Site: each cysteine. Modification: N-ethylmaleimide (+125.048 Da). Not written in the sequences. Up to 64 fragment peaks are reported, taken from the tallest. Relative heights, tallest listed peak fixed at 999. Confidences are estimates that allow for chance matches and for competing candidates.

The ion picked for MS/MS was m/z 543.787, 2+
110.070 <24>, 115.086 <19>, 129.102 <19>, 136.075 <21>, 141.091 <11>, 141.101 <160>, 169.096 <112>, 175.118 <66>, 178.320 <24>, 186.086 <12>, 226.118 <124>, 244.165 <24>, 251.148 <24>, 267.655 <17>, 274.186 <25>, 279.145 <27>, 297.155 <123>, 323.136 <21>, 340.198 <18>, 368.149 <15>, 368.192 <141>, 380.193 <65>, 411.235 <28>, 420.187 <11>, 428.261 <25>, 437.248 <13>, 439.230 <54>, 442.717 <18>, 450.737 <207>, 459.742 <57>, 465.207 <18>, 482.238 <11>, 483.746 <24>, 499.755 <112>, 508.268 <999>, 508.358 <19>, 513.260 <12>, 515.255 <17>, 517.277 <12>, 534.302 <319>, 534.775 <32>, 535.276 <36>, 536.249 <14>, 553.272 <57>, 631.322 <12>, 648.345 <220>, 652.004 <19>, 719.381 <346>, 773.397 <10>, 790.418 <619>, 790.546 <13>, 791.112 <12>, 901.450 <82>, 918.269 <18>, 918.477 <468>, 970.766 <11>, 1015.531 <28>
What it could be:
* APQAANPYVR (99%)
Modified residues: none
Intensity explained: 86%
Backbone bonds with an ion: 9 of 9
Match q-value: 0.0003
Protein match: Uncharacterized protein (AAT19DRAFT_12727, A0A2T0ACH6)
Location: 95-104
Protein's organism: Rhodotorula toruloides
Measured neutral mass: 1085.559 Da
What each peak is: imm Y = 136.075, a2+ = 141.101, b2+ = 169.096, y1+ = 175.118, int. AN = 186.086, int. PQ = 226.118, y2+ = 274.186, b3-H2O+ = 279.145, b3+ = 297.155, a4+ = 340.198, b4+ = 368.192, a5+ = 411.235, y3+ = 437.248, b5+ = 439.230, y8++ = 459.742, int. PQAAN = 482.238, y9-NH3++ = 499.755, y9++ = 508.268, y4-NH3+ = 517.277, y4+ = 534.302, prec-NH3++ = 535.276, b6-NH3+ = 536.249, b6+ = 553.272, y5-NH3+ = 631.322, y5+ = 648.345, y6+ = 719.381, y7-NH3+ = 773.397, y7+ = 790.418, y8-NH3+ = 901.450, y8+ = 918.477, y9+ = 1015.531

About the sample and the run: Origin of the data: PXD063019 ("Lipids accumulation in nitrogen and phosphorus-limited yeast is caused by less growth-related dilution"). Organisms in this study: Yarrowia lipolytica and Rhodotorula toruloides. The sample: strain: IFO0880; material: cells; method: label-free data-dependent acquisition, Orbitrap Fusion Lumos. Enzyme used for proteolysis: trypsin. Fragmented using HCD.